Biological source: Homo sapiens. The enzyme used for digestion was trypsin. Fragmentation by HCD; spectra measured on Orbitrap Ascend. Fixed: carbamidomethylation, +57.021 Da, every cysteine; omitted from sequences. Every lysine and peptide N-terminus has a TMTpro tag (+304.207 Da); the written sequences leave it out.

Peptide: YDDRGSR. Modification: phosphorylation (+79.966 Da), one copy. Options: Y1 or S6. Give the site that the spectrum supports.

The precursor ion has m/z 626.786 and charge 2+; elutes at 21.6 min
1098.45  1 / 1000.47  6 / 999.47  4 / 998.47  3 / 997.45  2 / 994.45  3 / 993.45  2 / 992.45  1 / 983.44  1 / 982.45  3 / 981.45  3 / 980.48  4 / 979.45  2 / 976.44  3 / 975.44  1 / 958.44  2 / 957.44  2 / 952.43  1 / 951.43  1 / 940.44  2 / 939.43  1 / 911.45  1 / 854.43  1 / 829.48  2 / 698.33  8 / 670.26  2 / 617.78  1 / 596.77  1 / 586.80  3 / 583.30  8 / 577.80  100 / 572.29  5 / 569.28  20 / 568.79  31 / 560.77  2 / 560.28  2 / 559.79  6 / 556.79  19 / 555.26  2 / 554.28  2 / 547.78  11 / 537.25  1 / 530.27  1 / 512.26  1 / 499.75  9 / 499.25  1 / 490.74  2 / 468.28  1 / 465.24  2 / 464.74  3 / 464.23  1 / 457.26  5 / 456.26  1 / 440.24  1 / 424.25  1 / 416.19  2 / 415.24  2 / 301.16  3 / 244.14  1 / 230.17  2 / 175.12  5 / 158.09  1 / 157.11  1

S6 is the modified position, so the peptide reads YDDRGS[+79.9663]R. S6 accounts for b2 at 583.30, y5 at 670.26 and b3 at 698.33, which Y1 cannot do.

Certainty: 99%
Peak assignments:
577.80 prec-H3PO4++
583.30 b2
698.33 b3
572.29 y5-H3PO4
457.26 y4-H3PO4
175.12 y1
980.48 b6-H3PO4
301.16 y3-H3PO4
490.74 b6-H3PO4++
670.26 y5
157.11 y1-H2O
617.78 prec-H2O++
244.14 y2-H3PO4
911.45 b5
468.28 b1
854.43 b4
158.09 y1-NH3